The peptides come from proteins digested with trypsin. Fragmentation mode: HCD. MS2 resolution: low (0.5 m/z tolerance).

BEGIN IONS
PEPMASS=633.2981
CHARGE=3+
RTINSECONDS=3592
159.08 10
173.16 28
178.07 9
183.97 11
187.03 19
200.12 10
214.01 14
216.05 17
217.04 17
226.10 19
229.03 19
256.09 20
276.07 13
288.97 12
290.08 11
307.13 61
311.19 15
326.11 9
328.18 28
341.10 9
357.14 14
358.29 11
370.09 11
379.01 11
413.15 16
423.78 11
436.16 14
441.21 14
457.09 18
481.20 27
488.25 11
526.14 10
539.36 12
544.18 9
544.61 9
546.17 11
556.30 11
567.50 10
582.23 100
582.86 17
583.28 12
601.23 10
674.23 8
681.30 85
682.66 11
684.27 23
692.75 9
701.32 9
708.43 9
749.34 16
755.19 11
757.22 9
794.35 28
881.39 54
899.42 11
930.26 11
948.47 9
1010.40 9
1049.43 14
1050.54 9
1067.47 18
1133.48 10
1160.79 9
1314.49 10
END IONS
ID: VNNLDQFGESVVTM(cam)C(cam)K (0.60); else none of these (0.40)
Neutral mass: 1896.872 Da
Fragment assignments:
mz,ion
307.13,y2
881.39,y7
328.18,b3
794.35,y6
684.27,b6
1067.47,y9
214.01,b2
1049.43,y9-H2O
441.21,b4
556.30,b5
1050.54,y9-H2O 13C
1010.40,y8